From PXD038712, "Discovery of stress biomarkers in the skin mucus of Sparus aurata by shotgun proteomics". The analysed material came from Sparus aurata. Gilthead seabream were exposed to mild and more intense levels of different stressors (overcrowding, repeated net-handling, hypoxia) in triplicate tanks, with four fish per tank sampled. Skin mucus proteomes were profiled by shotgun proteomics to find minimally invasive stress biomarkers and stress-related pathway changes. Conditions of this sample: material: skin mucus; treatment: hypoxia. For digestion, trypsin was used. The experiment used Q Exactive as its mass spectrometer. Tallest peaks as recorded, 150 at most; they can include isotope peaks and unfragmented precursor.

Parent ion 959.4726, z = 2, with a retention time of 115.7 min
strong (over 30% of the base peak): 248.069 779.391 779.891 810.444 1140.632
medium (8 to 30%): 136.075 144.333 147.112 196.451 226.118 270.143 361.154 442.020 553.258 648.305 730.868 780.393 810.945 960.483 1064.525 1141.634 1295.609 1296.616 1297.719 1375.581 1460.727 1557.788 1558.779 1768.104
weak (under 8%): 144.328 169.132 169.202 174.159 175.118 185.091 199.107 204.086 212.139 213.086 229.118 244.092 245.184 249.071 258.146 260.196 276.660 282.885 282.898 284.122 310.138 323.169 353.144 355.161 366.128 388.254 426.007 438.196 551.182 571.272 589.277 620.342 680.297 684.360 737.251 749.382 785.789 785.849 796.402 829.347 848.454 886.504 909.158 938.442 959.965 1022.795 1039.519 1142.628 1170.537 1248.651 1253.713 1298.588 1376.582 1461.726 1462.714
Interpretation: SC[+57.0215]LPPDALTDVEMTQIK
Posterior probability: 99%
Close rivals: n/a
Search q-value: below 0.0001
Taxon: Sparus aurata
Measured neutral mass: 1916.931 Da
Fragment matches: y1 (147.112), b2 (248.069), b2 isotope (249.071), y2 (260.196), int. PDA (284.122), int. PPD (310.138), b3 (361.154), y3 (388.254), y5 (620.342), y13^2+ (730.868), y6 (749.382), y14^2+ (779.391), y14^2+ isotope (779.891), y14^2+ 2nd isotope (780.393), y7 (848.454), y9 (1064.525), y11 (1248.651), b12 (1298.588), y13 (1460.727), y13 isotope (1461.726), y14 (1557.788), y14 isotope (1558.779)